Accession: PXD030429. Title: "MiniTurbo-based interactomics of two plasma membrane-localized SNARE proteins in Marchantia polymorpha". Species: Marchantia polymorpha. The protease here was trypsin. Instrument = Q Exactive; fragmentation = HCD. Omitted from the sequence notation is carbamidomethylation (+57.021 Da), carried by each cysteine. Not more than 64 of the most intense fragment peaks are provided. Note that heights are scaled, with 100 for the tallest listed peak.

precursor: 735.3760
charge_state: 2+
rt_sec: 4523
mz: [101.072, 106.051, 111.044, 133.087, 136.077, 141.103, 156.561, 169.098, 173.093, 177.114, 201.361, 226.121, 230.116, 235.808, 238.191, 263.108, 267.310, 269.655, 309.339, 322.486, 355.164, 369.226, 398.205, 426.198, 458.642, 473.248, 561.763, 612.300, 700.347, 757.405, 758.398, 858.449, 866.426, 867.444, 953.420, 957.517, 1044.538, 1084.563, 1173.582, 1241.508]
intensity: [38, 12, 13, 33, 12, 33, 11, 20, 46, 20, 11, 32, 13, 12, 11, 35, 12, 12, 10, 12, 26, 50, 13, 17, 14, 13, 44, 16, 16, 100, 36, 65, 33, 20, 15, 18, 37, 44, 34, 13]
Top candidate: APQESVTPYQPPR [0.99]
Chemical formula: C65H100N18O21; Monoisotopic mass: 1468.7310 Da; Mass error: +4.4 ppm; Intensity explained: 47%; Bonds covered: 7 of 12; Protein match: BAT2 N-terminal domain-containing protein (AXG93_1487s1160, A0A176WN51); Residues: 1659-1671; Stretches of unproven order: A1-P2, P8-Q10, P11-R13
Peak labels:
imm. Q	101.072
imm. Y	136.077
a2	141.103
b2	169.098
internal PQE	355.164
y3	369.226
a4	398.205
b4	426.198
b6	612.300
y6	757.405
y7	858.449
y8	957.517
y9	1044.538
y10	1173.582